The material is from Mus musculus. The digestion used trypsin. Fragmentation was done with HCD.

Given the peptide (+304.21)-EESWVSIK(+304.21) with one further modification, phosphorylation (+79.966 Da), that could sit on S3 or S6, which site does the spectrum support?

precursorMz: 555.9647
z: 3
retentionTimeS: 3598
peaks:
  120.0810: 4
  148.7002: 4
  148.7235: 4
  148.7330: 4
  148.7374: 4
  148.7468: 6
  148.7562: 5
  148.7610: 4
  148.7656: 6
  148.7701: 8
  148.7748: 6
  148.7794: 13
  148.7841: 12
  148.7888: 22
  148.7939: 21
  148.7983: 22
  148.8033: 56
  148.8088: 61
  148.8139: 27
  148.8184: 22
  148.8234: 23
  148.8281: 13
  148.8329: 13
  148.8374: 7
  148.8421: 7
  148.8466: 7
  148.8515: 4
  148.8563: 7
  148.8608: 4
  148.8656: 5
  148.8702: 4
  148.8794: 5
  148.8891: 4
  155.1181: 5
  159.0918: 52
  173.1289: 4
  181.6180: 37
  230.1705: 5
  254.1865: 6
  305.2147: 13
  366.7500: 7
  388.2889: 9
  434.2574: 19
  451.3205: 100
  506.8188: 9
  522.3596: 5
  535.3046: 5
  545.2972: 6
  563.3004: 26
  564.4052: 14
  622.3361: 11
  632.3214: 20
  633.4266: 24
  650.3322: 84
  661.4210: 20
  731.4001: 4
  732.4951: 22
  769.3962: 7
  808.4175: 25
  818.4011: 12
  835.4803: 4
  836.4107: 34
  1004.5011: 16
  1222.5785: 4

So it is S6: (+304.21)-EESWVS(+79.97)IK(+304.21). b3 at 650.3322, y3 at 731.4001 and b4 at 836.4107: consistent with S6, not with S3.

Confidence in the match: 99%
Fragment matches: immonium W (159.0918), whole tag (305.2147), y4-H3PO4^2+ (366.7500), b1 (434.2574), y1 (451.3205), a2 (535.3046), b2 (563.3004), y2 (564.4052), a3 (622.3361), b3-H2O (632.3214), y3-H3PO4 (633.4266), b3 (650.3322), y3 (731.4001), y4-H3PO4 (732.4951), a4 (808.4175), b4-H2O (818.4011), b4 (836.4107), b6-H3PO4 (1004.5011)